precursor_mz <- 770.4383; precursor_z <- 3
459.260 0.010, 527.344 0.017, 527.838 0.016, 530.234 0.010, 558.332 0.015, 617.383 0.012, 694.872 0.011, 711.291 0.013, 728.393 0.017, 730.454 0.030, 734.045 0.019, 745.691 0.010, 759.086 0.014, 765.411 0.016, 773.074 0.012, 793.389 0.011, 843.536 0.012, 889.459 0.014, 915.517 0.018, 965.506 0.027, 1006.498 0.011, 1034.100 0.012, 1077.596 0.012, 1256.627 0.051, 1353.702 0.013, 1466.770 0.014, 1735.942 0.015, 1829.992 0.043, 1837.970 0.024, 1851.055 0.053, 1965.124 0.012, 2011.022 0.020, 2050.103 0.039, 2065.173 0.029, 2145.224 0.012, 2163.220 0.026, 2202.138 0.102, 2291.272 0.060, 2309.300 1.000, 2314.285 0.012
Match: FPTLVNINENNPLLINSIKR (0.90)
Mods: none
Precursor error: +1.2 ppm
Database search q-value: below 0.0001
Observed mass: 2308.293 Da
Order not shown by the fragments: F1-P2, T3-L4, N6-N11, N16-R20
Explained peaks: b4 at 459.260, y9^2 at 527.344, b5 at 558.332, y5 at 617.383, y6 at 730.454, y7 at 843.536, b11 at 1256.627, b12 at 1353.702, b13 at 1466.770, y16 at 1851.055, y18 at 2065.173, y19-NH3 at 2145.224, precursor at 2309.300

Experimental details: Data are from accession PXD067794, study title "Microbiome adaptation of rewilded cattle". The sample analysed here came from Bos taurus. Recorded for this sample: material: feces; setting: rewilded free-ranging herd, forest and coastal foraging; extract: microbial cell protein, in-gel tryptic digest. Proteolysis was carried out with trypsin. The instrument used was timsTOF Pro.